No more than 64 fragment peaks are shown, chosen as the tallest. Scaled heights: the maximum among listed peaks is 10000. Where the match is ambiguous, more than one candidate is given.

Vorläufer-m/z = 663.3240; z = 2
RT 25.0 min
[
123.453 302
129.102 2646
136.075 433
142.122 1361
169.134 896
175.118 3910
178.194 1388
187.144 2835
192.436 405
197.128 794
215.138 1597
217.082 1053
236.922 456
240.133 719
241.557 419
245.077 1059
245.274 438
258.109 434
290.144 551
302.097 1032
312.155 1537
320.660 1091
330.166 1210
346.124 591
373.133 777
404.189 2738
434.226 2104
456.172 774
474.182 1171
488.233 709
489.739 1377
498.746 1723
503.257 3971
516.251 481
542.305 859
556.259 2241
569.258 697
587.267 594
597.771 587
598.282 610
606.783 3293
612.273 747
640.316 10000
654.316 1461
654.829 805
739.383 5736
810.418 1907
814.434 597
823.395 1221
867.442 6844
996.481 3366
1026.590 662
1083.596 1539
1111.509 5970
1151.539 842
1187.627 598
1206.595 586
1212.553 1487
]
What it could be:
#1 LTDEGAVHVNDR - 99%
Modifications: none | Molecular formula: C54H88N18O21 | Mass error: -2.8 ppm | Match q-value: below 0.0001 | Order not shown by the fragments: none
Labelled peaks: y5 at 640.316 | y8 at 867.442 | y10 at 1111.509 | y6 at 739.383 | y4 at 503.257 | y1 at 175.118 | y9 at 996.481 | y11²⁺ at 606.783 | a2 at 187.144 | y3 at 404.189 | y10²⁺ at 556.259 | y8²⁺ at 434.226 | y7 at 810.418 | y9²⁺ at 498.746 | b2 at 215.138 | b3-H2O at 312.155 | y11 at 1212.553 | parent-H2O²⁺ at 654.316 | y9-H2O²⁺ at 489.739 | b8 at 823.395 | b3 at 330.166 | internal DE at 245.077 | internal TD at 217.082 | internal DEG at 302.097 | b11 at 1151.539 | b2-H2O at 197.128 | internal DEGA at 373.133 | b6-H2O at 569.258 | b6 at 587.267 | internal TDE at 346.124 | y11-H2O²⁺ at 597.771 | y2 at 290.144 | internal EGA at 258.109

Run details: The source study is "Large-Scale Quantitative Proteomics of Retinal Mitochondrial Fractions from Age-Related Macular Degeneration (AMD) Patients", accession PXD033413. Sample: Homo sapiens. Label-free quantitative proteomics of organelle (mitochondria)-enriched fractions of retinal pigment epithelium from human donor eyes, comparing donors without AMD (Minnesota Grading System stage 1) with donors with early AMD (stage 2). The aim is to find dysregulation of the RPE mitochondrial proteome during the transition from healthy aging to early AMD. Conditions of this sample: material: retinal pigment epithelium, organelle-enriched fraction; clinical group: early AMD (Minnesota Grading System stage 2). Protease: trypsin. The experiment used Orbitrap Fusion Lumos as its mass spectrometer.